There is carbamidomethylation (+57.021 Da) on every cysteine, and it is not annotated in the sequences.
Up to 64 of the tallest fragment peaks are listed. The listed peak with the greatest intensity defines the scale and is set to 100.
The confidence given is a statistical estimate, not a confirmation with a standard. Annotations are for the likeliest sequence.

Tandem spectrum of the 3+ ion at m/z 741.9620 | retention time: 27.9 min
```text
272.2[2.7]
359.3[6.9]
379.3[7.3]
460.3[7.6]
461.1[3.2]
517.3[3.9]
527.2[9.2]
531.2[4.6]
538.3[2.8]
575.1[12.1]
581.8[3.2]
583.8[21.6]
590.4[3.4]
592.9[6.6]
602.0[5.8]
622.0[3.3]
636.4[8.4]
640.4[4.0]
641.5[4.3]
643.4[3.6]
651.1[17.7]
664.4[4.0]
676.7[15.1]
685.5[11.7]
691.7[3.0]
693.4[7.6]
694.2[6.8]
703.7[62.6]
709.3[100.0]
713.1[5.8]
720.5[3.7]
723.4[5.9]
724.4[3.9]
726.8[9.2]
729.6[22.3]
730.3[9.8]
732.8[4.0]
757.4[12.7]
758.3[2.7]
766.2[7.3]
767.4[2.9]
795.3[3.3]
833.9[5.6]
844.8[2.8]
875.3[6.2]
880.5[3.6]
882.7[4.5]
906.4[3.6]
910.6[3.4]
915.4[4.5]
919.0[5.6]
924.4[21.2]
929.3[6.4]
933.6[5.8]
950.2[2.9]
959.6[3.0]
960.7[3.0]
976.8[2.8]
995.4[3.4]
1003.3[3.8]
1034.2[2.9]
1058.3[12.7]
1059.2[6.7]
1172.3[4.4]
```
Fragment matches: y2 = 272.2; y3 = 359.3; y4 = 460.3; y5 = 531.2; y7 = 757.4; y8 = 924.4; y9^2 = 527.2; y10^2 = 583.8; y12^2 = 729.6; b8 = 929.3; b9 = 1058.3; b11^2 = 651.1; y8-H2O = 906.4; b11-H3PO4^2 = 602.0; b12-H3PO4^2 = 685.5; b15-H3PO4^2 = 833.9; y10-NH3^2 or y10-H2O^2 = 575.1; parent-H3PO4^3 = 709.3; y4 M+1 = 461.1; y7 M+1 = 758.3; b9 M+1 = 1059.2
Best hit: RAAS(ph)DGQYENQS(ph)PEATSPR
Probability correct: 98%
Modified residues: phosphorylation on S4 and phosphorylation on S12
Intensity explained: 53%
Backbone bonds with an ion: 10 of 18
Protein's organism: Mus musculus
Observed mass: 2222.864 Da

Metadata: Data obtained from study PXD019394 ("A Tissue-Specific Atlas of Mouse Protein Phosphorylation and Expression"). The sample comes from Mus musculus. Conditions of this sample: run type: fraction series; material: testis; extract: phosphopeptides, SCX-IMAC enrichment; fraction: 6. Enzyme used for proteolysis: trypsin. The mass spectrometer used was LTQ Orbitrap, with CID as the fragmentation method. Fragment m/z values are accurate only to about 0.5.